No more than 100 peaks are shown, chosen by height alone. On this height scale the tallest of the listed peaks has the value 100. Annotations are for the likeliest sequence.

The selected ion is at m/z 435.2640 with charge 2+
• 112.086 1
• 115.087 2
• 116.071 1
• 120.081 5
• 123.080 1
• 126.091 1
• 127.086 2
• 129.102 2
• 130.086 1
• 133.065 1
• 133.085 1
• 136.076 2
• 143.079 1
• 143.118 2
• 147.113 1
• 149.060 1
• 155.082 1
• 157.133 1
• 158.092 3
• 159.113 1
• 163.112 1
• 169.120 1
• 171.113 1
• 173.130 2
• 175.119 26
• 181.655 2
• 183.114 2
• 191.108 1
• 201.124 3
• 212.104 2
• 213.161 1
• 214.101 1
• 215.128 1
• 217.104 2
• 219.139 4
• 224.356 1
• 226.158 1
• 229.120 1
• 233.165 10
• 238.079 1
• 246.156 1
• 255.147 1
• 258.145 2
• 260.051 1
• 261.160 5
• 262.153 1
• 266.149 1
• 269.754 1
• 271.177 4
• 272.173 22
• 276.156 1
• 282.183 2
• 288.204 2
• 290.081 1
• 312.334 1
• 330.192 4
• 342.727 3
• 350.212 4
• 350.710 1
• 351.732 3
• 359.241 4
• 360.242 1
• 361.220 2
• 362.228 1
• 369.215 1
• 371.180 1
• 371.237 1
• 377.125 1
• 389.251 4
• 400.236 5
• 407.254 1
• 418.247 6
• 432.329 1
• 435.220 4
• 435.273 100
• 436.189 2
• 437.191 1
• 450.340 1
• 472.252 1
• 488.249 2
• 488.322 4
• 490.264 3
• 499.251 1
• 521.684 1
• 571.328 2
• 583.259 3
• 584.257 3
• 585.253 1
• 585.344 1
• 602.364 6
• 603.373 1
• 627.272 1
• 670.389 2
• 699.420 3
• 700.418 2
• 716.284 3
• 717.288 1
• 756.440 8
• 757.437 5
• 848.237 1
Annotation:
175.119 y(1)
756.440 y(7)
602.364 y(5)
757.437 y(7) isotope
271.177 y(2)-NH3
389.251 y(3)
350.212 y(6)++
488.322 y(4)
699.420 y(6)
158.092 y(1)-NH3
143.118 a(2)
288.204 y(2)
700.418 y(6) isotope
603.373 y(5) isotope
171.113 b(2)
585.344 y(5)-NH3
371.237 y(3)-H2O
350.710 y(6)++ isotope
112.086 immonium R-NH3
Proposed peptide: IGPNVTIR
Reliability: 99%
Close rivals: none close
Mods: none; Error: +0.5 ppm; Share of listed intensity explained: 23%; Bond coverage: 7 of 7; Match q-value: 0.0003; Protein's organism: Mycobacterium tuberculosis; Measured neutral mass: 868.513 Da; Residues the ladder does not order: none

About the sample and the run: Material from Mycobacterium tuberculosis H37Rv was analysed. Proteins were subjected to digestion with trypsin. The measurements were made on Orbitrap Eclipse.